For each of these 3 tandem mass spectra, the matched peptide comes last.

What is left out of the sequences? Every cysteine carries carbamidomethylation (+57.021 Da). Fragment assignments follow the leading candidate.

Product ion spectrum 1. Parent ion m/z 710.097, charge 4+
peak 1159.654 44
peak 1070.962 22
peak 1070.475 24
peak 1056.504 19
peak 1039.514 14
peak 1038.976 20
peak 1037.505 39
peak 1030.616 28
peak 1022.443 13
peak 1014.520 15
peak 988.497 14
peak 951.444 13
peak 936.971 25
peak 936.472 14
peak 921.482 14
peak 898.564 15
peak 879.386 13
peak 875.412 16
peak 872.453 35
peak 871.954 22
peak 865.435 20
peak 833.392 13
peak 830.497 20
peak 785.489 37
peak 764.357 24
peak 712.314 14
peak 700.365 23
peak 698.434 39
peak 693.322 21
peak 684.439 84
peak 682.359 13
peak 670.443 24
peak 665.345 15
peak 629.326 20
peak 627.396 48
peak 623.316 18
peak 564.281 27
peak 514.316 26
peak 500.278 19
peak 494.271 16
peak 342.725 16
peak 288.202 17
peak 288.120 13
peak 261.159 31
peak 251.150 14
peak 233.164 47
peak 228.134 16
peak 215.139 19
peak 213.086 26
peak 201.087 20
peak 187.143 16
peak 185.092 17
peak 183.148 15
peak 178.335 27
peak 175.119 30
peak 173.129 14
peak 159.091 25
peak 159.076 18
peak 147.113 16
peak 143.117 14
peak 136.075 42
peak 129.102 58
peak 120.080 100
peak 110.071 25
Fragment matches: y1 +R at 175.12, y2 +L at 288.20, y4 +M(+15.99)E at 564.28, y5 +E at 693.32, y6 +A at 764.36, y7 +D at 879.39, y17++ at 1070.48, b4 at 514.32, b5 +L at 627.40, b6 +A at 698.43, b14++ at 871.95, b15++ +E at 936.47, b17++ +SD at 1037.51, y4-CH4SO at 500.28, y5-CH4SO at 629.33, y6-CH4SO at 700.37, a6 at 670.44, imm. F at 120.08, imm. W at 159.09, b14++ isotope at 872.45, b15++ isotope at 936.97
Best candidate: RPLFLAPDFDRWLDESDAEM(+15.99)ELR
Confidence: near certain
Other candidates: -
PTMs: oxidation on M20
Calculated mass: 2836.3490 Da
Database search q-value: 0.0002

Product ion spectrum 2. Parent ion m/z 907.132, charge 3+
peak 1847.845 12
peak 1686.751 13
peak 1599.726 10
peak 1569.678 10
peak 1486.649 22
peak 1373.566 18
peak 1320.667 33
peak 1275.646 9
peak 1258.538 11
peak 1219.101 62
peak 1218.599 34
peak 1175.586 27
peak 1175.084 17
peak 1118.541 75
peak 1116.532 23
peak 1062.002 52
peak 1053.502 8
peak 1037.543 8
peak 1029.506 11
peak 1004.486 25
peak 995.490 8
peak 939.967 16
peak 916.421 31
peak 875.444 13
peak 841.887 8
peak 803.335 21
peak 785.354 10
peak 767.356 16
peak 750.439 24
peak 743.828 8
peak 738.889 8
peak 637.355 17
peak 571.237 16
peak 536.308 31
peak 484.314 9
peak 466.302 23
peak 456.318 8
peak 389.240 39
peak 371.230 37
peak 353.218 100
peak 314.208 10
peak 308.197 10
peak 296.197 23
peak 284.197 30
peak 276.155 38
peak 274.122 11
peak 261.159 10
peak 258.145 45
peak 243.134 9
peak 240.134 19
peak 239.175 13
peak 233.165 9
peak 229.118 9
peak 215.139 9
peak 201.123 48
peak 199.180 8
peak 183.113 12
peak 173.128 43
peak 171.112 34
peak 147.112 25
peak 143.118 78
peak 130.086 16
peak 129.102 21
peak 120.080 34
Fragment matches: y1 +K at 147.11, y2 +E at 276.16, y3 +L at 389.24, y4 +F at 536.31, y5 +T at 637.36, y6 +L at 750.44, y9 +ATD at 1037.54, y12 +PGE at 1320.67, y13++ +R at 738.89, y15++ +CL at 875.44, y16++ +E at 939.97, y17++ +E at 1004.49, y18++ +D at 1062.00, y19++ +L at 1118.54, y20++ +I at 1175.08, y21++ +S at 1218.60, b2 +GI at 171.11, b3 +I at 284.20, b4 +S at 371.23, b5 +I at 484.31, y1-H2O at 129.10, y1-NH3 at 130.09, y2-H2O at 258.15, y17-H2O++ at 995.49, b4-H2O at 353.22, b5-H2O at 466.30, a2 at 143.12, a5 at 456.32, int. IS-CO at 173.13, int. IS-H2O at 183.11, int. IS at 201.12, int. LT at 215.14, int. LD at 229.12, int. FL-CO at 233.17, int. LE at 243.13, int. FL at 261.16, int. CL at 274.12, int. IIS-H2O at 296.20, int. IIS at 314.21, int. PGEATD at 571.24, imm. F at 120.08, y20++ isotope at 1175.59, y21++ isotope at 1219.10
Best candidate: GIISILDEECLRPGEATDLTFLEK
Confidence: near certain
Other candidates: -
PTMs: only the fixed ones
Calculated mass: 2718.3786 Da
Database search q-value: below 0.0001

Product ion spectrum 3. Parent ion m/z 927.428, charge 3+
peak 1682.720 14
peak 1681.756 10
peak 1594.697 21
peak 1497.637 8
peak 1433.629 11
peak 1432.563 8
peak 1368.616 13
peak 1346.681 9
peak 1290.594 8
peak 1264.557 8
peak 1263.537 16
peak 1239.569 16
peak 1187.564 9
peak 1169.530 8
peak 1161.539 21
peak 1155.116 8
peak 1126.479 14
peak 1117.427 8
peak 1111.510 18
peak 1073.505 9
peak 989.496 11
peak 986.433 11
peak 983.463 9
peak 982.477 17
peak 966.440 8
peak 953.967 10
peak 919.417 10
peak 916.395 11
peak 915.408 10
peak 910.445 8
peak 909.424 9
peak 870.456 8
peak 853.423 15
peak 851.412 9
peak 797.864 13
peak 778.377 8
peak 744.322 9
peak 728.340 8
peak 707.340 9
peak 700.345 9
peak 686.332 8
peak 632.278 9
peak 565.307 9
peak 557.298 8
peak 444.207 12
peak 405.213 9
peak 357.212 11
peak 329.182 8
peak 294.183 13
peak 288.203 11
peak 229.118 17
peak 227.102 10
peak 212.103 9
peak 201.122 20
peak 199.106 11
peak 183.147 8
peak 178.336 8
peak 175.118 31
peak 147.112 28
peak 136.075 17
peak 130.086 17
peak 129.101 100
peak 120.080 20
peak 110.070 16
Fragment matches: y1 +R at 175.12, y2 +L at 288.20, y4 +NY at 565.31, y6 +CK at 853.42, y7 +E at 982.48, y8 +E at 1111.51, y9 +Q at 1239.57, y10 +E at 1368.62, y11 +E at 1497.64, y12 +P at 1594.70, y12++ at 797.86, y13 +S at 1681.76, b3 +KAE at 329.18, b4 +D at 444.21, b5 +I at 557.30, b6 +E at 686.33, b8 +ND at 915.41, b9 +A at 986.43, b11-NH3 at 1169.53, imm. Y at 136.08
Best candidate: KAEDIENDALSPEEQEECKNYLR
Confidence: near certain
Other candidates: -
PTMs: only the fixed ones
Calculated mass: 2779.2607 Da
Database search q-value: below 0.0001

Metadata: The analysed material came from Homo sapiens. Conditions of this sample: strain: HEK293T; material: cells; genotype: control vector; treatment: control (empty vector); extract: anti-Flag immunoprecipitation. The enzyme used for digestion was trypsin. Instrument and fragmentation method: Orbitrap Fusion Lumos, HCD.